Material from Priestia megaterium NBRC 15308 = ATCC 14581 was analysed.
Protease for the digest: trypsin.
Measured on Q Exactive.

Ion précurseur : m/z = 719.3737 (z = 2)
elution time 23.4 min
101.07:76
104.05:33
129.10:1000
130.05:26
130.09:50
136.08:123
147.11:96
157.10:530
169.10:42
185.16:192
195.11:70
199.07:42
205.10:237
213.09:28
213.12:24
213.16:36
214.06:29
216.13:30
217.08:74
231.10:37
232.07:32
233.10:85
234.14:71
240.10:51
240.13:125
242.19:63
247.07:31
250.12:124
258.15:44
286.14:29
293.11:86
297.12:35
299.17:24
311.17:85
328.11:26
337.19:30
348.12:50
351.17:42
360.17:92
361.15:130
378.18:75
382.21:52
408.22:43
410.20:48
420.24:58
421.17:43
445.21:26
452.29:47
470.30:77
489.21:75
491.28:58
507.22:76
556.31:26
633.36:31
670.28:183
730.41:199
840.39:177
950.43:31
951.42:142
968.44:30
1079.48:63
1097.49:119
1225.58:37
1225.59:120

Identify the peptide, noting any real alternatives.
VLKEQGIYEQCK
Probability correct: 0.99

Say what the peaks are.
147.11: y1, 250.12: y2, 378.18: y3, 507.22: y4, 670.28: y5, 840.39: y7, 1097.49: y9, 1225.59: y10, 213.16: b2, 470.30: b4, 129.10: y1-H2O, 130.09: y1-NH3, 233.10: y2-NH3, 360.17: y3-H2O, 361.15: y3-NH3, 489.21: y4-H2O, 950.43: y8-H2O, 951.42: y8-NH3, 1079.48: y9-H2O, 452.29: b4-H2O, 185.16: a2, 299.17: internal QGI, 421.17: internal YEQ, 101.07: imm(Q), 136.08: imm(Y)